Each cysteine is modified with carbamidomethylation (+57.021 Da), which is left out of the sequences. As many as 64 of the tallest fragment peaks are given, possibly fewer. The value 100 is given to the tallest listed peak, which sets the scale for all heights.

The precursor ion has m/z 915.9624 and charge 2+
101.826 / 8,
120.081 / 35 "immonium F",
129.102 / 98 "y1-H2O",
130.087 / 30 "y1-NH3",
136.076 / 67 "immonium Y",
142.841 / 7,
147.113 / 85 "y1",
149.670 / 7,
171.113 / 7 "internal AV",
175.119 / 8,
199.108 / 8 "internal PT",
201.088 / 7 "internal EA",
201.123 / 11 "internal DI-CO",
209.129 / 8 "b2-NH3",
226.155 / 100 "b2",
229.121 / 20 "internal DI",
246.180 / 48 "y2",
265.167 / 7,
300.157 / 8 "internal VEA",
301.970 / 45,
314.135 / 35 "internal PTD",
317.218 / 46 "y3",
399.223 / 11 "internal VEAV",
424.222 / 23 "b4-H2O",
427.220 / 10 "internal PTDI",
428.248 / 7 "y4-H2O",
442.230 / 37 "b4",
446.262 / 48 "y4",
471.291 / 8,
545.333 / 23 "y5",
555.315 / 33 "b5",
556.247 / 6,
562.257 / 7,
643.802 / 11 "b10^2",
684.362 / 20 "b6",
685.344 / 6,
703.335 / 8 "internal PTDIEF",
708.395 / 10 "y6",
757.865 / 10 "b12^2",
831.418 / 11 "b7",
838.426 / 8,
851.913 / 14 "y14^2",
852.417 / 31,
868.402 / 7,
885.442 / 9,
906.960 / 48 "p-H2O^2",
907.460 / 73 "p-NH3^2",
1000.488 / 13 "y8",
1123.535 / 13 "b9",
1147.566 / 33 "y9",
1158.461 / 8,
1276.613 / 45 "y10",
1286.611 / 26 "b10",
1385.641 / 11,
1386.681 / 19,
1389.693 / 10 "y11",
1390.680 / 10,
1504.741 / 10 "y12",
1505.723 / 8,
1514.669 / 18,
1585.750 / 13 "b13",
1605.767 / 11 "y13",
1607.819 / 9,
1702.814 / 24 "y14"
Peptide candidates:
1. KPTDIEFYEYVEAVK (0.99)
Modified residues: none
Theoretical neutral mass: 1829.9087 Da
Precursor mass error: +0.8 ppm
Explained intensity: 83%
Cleavages seen: 13 of 14
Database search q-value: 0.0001
Order not shown by the fragments: Y8-E9

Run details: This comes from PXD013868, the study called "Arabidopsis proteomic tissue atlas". The sample was obtained from Arabidopsis thaliana. Conditions of this sample: strain: Columbia-0; genotype: wild type. Proteins were subjected to digestion with trypsin. The instrument in this experiment was Q Exactive HF; ions were fragmented by HCD.